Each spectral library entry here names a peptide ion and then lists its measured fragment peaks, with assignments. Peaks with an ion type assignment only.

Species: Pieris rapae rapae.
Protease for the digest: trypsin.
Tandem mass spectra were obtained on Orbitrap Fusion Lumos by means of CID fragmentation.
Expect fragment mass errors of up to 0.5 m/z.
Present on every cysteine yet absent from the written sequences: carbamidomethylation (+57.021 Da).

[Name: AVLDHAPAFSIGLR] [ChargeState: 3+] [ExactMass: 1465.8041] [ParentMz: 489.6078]
m/z (Th)	Abundance %	assignment
143.07	5	a_2
273.22	13	y_5++
288.14	12	y_2
345.18	84	y_3
430.84	4	y_8++
458.15	31	y_4
459.13	11	y_4 13C
461.85	49	b_9++
466.49	10	y_9++
483.71	23	p-H2O+++
496.44	9	b_10-H2O++
505.52	33	b_10++
545.28	30	y_5
546.17	4	y_5 13C
552.84	56	b_11-H2O++
561.63	17	b_11++
592.47	8	y_11++
649.09	100	y_12++
704.34	5	b_7
775.26	15	b_8
1009.37	6	b_10
Confidence: very strong